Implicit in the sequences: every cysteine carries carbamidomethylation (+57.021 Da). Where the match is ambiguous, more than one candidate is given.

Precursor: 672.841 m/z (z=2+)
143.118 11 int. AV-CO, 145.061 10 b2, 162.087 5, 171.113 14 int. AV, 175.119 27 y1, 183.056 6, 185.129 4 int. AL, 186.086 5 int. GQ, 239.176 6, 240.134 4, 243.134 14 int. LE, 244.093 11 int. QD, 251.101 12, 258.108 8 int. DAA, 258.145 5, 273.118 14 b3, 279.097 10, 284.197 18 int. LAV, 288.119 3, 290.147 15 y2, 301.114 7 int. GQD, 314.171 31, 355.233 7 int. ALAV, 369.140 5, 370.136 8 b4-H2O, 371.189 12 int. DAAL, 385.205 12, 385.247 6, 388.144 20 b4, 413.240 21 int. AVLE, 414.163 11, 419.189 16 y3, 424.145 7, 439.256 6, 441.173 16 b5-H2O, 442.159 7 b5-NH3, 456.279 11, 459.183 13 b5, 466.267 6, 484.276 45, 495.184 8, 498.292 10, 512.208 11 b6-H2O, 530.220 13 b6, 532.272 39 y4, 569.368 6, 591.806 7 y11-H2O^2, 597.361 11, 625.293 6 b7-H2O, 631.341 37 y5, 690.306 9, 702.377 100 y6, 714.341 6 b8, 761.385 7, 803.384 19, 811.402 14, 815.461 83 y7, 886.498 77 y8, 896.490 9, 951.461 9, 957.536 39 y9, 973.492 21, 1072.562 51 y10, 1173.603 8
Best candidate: SGQDAALAVLEDR (confidence 99%)
Mods: none
Elemental formula: C55H93N17O22
Share of listed intensity explained: 70%
Backbone bonds with an ion: 11 of 12
Source protein: Proteasome subunit beta type-10 (PSMB10, P40306)
Species: Homo sapiens
Neutral mass: 1343.667 Da
Residues the ladder does not order: S1-G2

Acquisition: The sample is from Homo sapiens. Experimental condition: run type: fraction series; strain: Jurkat; material: cell lysate; extract: ubiquitinated peptides (COFRADIC enrichment); method: Q Exactive. Fragmentation technique: HCD.